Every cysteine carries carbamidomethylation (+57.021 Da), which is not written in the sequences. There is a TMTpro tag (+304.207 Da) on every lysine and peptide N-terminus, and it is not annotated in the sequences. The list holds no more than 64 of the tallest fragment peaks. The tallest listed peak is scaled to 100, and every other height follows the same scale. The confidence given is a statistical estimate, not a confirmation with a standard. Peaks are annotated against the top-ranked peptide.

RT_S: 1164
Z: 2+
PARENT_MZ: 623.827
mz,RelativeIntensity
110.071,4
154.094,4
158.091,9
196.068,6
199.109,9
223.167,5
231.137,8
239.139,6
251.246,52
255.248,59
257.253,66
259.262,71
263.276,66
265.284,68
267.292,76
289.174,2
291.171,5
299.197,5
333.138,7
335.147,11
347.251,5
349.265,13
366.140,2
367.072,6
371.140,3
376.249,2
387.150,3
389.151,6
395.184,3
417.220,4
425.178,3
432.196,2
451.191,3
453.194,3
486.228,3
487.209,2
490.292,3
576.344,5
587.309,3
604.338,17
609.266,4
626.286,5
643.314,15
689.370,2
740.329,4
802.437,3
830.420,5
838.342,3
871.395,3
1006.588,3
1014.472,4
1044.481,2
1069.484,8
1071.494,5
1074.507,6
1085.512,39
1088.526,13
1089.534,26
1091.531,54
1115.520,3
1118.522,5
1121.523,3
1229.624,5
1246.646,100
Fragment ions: y3 +QNR at 417.220, y5 +PE at 643.314, y7 +NN at 871.395, b1 +A at 376.249, b2 +N at 490.292, b3 +N at 604.338, b5 +PE at 830.420, y1-NH3 at 158.091, y5-NH3 at 626.286, y6-NH3 at 740.329, b3-NH3 at 587.309, a3 at 576.344, a5 at 802.437, parent at 1246.646
Leading candidate: ANNPEQNR
Certainty: 90%
Other candidates: nothing close
Measured neutral mass: 1245.639 Da
Order not shown by the fragments: P4-E5, Q6-R8

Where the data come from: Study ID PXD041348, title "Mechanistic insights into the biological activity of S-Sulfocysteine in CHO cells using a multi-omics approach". Species sampled: Cricetulus griseus. Sample conditions: run type: fraction series; strain: CHO-K1 GS; material: cells; extract: tryptic peptides, high pH reversed-phase fraction; fraction: fraction 1. Cleaved with trypsin. The mass spectrometer was timsTOF Pro.